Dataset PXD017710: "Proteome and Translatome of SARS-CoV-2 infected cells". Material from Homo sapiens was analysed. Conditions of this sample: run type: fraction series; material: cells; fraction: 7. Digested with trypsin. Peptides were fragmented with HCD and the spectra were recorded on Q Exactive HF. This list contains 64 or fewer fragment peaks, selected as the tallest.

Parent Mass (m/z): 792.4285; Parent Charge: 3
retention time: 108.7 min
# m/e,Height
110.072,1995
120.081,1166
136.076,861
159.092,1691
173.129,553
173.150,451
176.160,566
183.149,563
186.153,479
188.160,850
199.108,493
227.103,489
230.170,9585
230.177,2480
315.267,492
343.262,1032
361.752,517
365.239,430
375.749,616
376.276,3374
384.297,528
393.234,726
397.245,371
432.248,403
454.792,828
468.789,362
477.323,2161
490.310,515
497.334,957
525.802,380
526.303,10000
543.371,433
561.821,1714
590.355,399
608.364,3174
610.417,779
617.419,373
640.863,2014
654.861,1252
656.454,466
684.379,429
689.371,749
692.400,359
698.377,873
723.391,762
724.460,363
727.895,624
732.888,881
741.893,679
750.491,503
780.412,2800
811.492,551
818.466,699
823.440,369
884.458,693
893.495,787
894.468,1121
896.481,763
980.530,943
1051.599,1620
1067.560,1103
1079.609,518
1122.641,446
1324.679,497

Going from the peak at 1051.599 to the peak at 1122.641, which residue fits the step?
Spacing 71.042 -> alanine (A), residue mass 71.037.

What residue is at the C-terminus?
K (lysine).

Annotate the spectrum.
376.276 y1 +K[TMT6plex]
477.323 y2 +T
608.364 y3 +M
723.391 y4 +D
780.412 y5 +G
893.495 y6 +L
980.530 y7 +S
1067.560 y8 +S
1324.679 y10 +AW
393.234 b1 +[TMT6plex]-Y
750.491 b2 +K[TMT6plex]
375.749 b2^2+
468.789 b3^2+ +W
1051.599 b4 +D
526.303 b4^2+
1122.641 b5 +A
561.821 b5^2+
654.861 b6^2+ +W
698.377 b7^2+ +S
741.893 b8^2+ +S
884.458 b11^2+ +LGD
590.355 y3-H2O
689.371 b7-H2O^2+
732.888 b8-H2O^2+
365.239 a1
136.076 immonium Y
159.092 immonium W
230.170 tag ion

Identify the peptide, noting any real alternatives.
[TMT6plex]-YK[TMT6plex]WDAWSSLGDMTK[TMT6plex] [99%]

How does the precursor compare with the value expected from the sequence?
The computed m/z is 792.4273; the error is therefore +1.5 ppm.

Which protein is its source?
Acyl-CoA-binding domain-containing protein 5 (ACBD5, Q5T8D3), residues 97 to 110.

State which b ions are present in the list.
b1, b2, b3, b4, b5, b6, b7, b8 and b11.